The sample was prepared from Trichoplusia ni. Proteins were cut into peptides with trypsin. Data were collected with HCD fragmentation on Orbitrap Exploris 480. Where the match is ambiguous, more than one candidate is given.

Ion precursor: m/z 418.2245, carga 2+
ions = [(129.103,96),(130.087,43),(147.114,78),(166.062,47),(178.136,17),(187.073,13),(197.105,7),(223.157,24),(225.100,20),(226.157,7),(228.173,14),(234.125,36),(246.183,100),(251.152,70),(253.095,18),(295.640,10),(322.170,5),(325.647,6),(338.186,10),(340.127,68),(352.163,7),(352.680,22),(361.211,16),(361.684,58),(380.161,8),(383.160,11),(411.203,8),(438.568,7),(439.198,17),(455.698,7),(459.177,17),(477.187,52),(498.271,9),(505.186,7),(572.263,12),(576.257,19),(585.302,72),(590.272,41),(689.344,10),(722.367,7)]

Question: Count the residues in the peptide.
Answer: 7 residues in total.

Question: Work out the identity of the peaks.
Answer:
- 147.114: y1
- 246.183: y2
- 361.211: y3
- 498.271: y4
- 585.302: y5
- 722.367: y6
- 361.684: y6++
- 251.152: b2
- 338.186: b3
- 590.272: b5
- 295.640: b5++
- 689.344: b6
- 129.103: y1-H2O
- 130.087: y1-NH3
- 228.173: y2-H2O
- 352.680: y6-H2O++
- 572.263: b5-H2O
- 223.157: a2
- 197.105: int(HS-CO)
- 225.100: int(HS)
- 253.095: int(HD)
- 340.127: int(SHD)
- 352.163: int(HDV)
- 439.198: int(SHDV)
- 477.187: int(HSHD)

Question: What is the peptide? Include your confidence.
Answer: LHSHDVK
Conf.: 99%

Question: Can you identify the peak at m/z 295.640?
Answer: Peak m/z 295.640 -> b5++: the first 5 residues (LHSHD), charge 2+.

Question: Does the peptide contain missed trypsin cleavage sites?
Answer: No site was missed.

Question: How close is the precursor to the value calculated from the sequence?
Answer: Theoretical m/z 418.2247; mass error -0.4 ppm.